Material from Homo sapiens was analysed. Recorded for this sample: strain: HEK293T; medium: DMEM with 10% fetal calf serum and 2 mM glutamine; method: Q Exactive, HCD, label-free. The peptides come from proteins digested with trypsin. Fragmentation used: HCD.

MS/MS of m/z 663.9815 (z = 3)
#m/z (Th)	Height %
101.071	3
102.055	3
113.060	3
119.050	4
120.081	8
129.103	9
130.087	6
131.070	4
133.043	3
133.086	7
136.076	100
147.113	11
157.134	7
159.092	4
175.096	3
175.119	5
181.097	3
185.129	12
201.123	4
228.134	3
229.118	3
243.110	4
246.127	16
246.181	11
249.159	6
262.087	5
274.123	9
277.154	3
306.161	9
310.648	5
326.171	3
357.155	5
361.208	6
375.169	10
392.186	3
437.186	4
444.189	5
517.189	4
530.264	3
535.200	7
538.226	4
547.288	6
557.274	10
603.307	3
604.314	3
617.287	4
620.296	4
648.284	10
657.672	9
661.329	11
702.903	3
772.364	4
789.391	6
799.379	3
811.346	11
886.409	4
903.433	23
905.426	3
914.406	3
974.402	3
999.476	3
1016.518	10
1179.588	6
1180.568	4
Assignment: C(+57.02)ITC(+57.02)IYYLNQNWDVK (high, 99%)
Modified residues: carbamidomethylation on C1 and carbamidomethylation on C4; Theoretical neutral mass: 1988.9125 Da; Error: +5.1 ppm; Intensity explained: 70%; Bond coverage: 13 of 14; Taxon: Homo sapiens; Precursor neutral mass: 1988.923 Da
Labelled peaks:
- 147.11: y1
- 246.18: y2
- 361.21: y3
- 547.29: y4
- 661.33: y5
- 789.39: y6
- 903.43: y7
- 1016.52: y8
- 1179.59: y9
- 274.12: b2
- 375.17: b3
- 535.20: b4
- 648.28: b5
- 811.35: b6
- 974.40: b7
- 129.10: y1-H2O
- 130.09: y1-NH3
- 530.26: y4-NH3
- 772.36: y6-NH3
- 886.41: y7-NH3
- 799.38: y12-H2O 2+
- 357.16: b3-H2O
- 517.19: b4-H2O
- 133.04: a1
- 246.13: a2
- 228.13: internal-LN
- 243.11: internal-NQ
- 249.16: internal-IY-CO
- 262.09: internal-TC(+57.02)
- 277.15: internal-IY
- 437.19: internal-C(+57.02)IY
- 101.07: immonium Q
- 136.08: immonium Y
- 159.09: immonium W